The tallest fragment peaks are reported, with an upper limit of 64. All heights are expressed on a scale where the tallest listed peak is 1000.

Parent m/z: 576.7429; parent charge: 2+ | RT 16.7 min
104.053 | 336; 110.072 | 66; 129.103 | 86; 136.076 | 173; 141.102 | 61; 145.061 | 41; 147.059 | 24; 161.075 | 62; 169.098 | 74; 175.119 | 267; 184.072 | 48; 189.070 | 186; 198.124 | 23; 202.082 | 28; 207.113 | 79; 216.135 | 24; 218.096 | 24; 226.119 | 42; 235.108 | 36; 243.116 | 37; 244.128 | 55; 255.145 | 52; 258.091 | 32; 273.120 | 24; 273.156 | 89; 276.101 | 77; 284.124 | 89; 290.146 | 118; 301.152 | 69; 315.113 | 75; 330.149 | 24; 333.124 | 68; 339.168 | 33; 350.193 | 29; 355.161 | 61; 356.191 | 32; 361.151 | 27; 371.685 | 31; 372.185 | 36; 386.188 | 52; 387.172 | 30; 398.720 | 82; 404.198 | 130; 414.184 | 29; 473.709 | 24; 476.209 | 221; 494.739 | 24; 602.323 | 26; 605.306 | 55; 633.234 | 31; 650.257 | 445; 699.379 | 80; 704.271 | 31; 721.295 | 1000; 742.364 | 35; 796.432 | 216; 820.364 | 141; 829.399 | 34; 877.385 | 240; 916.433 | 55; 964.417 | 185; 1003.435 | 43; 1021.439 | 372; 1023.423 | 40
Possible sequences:
1. MGSGVAC(+71.04)GEDR	0.99
Modified residues: propionamide on C7
Theoretical neutral mass: 1151.4699 Da
Error: +1.1 ppm
Matched intensity: 68%
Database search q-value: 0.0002
Precursor neutral mass: 1151.471 Da
Order not shown by the fragments: G8-E9
Assignments: 175.119: y1, 290.146: y2, 476.209: y4, 650.257: y5, 721.295: y6, 361.151: y6++, 820.364: y7, 877.385: y8, 964.417: y9, 1021.439: y10, 189.070: b2, 276.101: b3, 333.124: b4, 273.120: y2-NH3, 633.234: y5-NH3, 704.271: y6-NH3, 473.709: y9-H2O++, 1003.435: y10-H2O, 258.091: b3-H2O, 315.113: b4-H2O, 414.184: b5-H2O, 161.075: a2, 145.061: int. GS, 184.072: int. GSG-H2O, 202.082: int. GSG, 226.119: int. SGV-H2O, 244.128: int. SGV, 301.152: int. GSGV, 104.053: imm. M

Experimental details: Digested with trypsin. The data come from Q Exactive.